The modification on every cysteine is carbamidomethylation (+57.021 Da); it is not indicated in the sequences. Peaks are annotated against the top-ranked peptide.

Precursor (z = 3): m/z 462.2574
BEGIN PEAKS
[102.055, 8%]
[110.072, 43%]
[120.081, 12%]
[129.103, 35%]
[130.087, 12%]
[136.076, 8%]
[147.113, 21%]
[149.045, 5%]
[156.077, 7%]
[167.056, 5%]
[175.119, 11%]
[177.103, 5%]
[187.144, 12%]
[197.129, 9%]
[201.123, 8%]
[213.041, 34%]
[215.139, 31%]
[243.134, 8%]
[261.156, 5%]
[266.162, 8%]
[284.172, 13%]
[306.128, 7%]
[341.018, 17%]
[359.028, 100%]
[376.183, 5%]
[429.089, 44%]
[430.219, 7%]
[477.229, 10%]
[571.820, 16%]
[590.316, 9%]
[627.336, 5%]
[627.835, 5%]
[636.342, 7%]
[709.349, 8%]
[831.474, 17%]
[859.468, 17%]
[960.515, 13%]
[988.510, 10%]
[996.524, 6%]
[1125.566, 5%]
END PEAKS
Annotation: 147.113 is y1, 284.172 is y2, 571.820 is y9++, 636.342 is y10++, 243.134 is b2, 988.510 is b8, 129.103 is y1-H2O, 130.087 is y1-NH3, 266.162 is y2-H2O, 627.336 is y10-H2O++, 215.139 is a2, 960.515 is a8, 102.055 is immonium E, 110.072 is immonium H, 136.076 is immonium Y, 627.835 is y10-H2O++ M+1
Proposed peptide: LEDIYRPTIHK 99%
Modifications: none
Calculated monoisotopic mass: 1383.7510 Da
Precursor error: -0.5 ppm
Matched intensity: 40%
Backbone bonds with an ion: 5 of 10
Protein: WD repeat-containing protein 91 (WDR91, A4D1P6)
Position in protein: 76-86
Protein's organism: Homo sapiens
Precursor neutral mass: 1383.750 Da

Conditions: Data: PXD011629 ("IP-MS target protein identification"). Enzyme used for proteolysis: trypsin. Which fragmentation method? HCD.